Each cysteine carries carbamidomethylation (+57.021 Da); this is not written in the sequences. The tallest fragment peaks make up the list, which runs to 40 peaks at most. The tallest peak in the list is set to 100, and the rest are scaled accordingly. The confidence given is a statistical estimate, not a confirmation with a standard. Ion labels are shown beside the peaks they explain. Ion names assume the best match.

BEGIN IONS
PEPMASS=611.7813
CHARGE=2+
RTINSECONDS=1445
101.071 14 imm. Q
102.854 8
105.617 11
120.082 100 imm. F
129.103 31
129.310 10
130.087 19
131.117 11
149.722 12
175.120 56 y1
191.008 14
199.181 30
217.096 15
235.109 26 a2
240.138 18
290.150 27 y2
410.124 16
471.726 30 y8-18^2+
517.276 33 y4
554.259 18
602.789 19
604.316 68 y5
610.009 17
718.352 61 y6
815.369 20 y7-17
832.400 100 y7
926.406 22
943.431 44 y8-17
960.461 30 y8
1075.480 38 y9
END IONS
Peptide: FDQNNSNIDR
How sure: 99%
Intensity explained: 70%
Order not fixed by the main ion series: N7-I8

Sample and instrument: Proteolytic enzyme: trypsin. Run on Orbitrap Fusion Lumos, fragmented with HCD.